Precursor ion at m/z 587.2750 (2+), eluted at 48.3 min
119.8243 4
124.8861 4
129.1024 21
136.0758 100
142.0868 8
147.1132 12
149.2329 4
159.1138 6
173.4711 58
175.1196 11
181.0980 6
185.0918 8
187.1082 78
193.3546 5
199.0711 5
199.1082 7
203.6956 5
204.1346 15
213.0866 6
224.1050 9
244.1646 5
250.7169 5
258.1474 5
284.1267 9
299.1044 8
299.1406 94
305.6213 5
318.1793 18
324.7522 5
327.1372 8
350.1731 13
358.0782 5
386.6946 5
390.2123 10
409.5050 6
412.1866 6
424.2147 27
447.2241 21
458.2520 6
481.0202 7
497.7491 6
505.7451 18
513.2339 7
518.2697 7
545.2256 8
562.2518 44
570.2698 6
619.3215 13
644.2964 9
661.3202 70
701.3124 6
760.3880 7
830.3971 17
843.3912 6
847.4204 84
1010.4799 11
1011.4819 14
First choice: YYK[Carboxymethyl]VDENGK, medium, 75%
Precursor neutral mass: 1172.535 Da
Fragment ions: 129.1024 = y(1)-H2O | 136.0758 = Y immonium | 147.1132 = y(1) | 187.1082 = y(2)-NH3 | 204.1346 = y(2) | 299.1406 = a(2) | 318.1793 = y(3) | 327.1372 = b(2) | 350.1731 = YK[Carboxymethyl] internal | 424.2147 = y(7) 2+ | 447.2241 = y(4) | 505.7451 = y(8) 2+ | 513.2339 = b(3) | 545.2256 = y(5)-NH3 | 562.2518 = y(5) | 644.2964 = y(6)-NH3 | 661.3202 = y(6) | 830.3971 = y(7)-NH3 | 847.4204 = y(7) | 1010.4799 = y(8) | 1011.4819 = y(8) M+1

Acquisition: In terms of species, the sample is from Homo sapiens. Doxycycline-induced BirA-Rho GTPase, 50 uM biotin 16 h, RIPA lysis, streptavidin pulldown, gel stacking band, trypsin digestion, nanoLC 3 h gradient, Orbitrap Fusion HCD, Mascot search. Conditions of this sample: material: immortalized podocytes, streptavidin pulldown; treatment: BioID bait Rac1; genotype: wild type. Enzymatic digestion was performed using trypsin. Instrument = Orbitrap Fusion.